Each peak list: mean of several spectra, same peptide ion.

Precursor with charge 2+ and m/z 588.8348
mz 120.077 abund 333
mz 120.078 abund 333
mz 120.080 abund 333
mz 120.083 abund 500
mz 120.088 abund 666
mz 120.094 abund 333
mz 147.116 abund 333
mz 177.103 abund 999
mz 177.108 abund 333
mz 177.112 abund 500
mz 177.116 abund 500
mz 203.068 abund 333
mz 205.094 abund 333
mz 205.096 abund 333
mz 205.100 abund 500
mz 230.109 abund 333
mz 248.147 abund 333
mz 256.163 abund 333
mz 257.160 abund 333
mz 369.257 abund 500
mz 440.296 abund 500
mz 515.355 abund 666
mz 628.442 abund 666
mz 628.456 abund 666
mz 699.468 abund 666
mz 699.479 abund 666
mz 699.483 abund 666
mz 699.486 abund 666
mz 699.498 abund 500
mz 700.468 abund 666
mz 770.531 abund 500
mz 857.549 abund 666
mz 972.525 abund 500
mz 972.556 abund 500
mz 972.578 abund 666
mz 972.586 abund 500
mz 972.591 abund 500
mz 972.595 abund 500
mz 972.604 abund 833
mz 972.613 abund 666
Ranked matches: {"GFDSAALAALLK": 0.99}
Formula: C54H89N13O16; Calculated monoisotopic mass: 1175.6550 Da; Explained intensity: 32%; Residues whose order the peaks leave open: G1-F2, A8-L11
Annotation: y1 (147.116), y5 (515.355), y6 (628.442), y7 (699.479), y8 (770.531), y9 (857.549), y10 (972.578), b2 (205.096), a2 (177.103), int. AAL (256.163), int. LAAL (369.257), immonium F (120.080)

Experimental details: The sample was prepared from Zea mays. Acquired with CID fragmentation.